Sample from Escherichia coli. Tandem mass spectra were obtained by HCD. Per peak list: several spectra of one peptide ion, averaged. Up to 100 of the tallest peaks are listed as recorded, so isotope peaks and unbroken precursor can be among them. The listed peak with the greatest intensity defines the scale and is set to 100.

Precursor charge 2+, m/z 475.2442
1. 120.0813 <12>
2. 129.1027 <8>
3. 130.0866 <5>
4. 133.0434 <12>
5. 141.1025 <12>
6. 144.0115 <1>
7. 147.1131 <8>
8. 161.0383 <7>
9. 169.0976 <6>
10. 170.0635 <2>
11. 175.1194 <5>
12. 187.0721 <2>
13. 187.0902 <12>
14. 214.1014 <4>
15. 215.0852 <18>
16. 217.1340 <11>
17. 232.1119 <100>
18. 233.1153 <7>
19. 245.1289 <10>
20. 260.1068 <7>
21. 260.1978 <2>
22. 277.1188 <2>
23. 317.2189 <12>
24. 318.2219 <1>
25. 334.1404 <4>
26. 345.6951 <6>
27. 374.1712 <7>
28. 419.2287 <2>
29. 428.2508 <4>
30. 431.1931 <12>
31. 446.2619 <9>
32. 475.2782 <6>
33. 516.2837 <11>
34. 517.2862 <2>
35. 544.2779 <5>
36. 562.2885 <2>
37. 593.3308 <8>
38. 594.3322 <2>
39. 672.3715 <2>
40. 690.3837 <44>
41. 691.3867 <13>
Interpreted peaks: imm. F at 120.0813, y1-18 at 129.1027, y1-17 at 130.0866, a1 at 133.0434, y1 at 147.1131, int EG at 187.0721, int PF-28 at 217.1340, a2 at 232.1119, a2 isotope at 233.1153, int PF at 245.1289, b2 at 260.1068, y2 at 260.1978, int FE at 277.1188, y3 at 317.2189, y3 isotope at 318.2219, int FEG at 334.1404, y6^2 at 345.6951, int PFE at 374.1712, y4-18 at 428.2508, int PFEG at 431.1931, y4 at 446.2619, int PFEGL at 544.2779, y5 at 593.3308, y5 isotope at 594.3322, y6-18 at 672.3715, y6 at 690.3837, y6 isotope at 691.3867
Proposed sequence: C(cam)VPFEGLK - confident
Chemical formula: C43H68N10O12S; Calculated mass: 948.4739 Da; Matched intensity: 78%; Bond coverage: 6 of 7; From protein: Uncharacterized protein YfdQ (yfdQ, P76513); Protein's organism: Escherichia coli